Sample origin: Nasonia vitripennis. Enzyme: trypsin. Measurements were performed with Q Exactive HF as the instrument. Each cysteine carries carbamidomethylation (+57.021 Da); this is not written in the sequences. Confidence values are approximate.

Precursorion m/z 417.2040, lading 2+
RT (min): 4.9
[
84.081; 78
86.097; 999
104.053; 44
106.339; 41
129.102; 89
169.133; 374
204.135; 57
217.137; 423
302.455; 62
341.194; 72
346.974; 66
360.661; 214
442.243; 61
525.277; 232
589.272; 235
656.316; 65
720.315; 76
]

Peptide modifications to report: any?
Yes, specifically oxidation on M3.

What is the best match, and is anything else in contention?
IMM(ox)THGK
Certainty: confident

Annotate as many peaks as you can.
m/z 84.081: imm. K-NH3
m/z 86.097: imm. L/I
m/z 104.053: imm. M
m/z 129.102: y(1)-H2O
m/z 204.135: y(2)
m/z 217.137: a(2)
m/z 341.194: y(3)
m/z 360.661: y(6) 2+
m/z 442.243: y(4)
m/z 525.277: y(5)-CH4SO
m/z 589.272: y(5)
m/z 656.316: y(6)-CH4SO
m/z 720.315: y(6)

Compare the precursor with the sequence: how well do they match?
The error is -0.1 ppm relative to the theoretical m/z of 417.2040.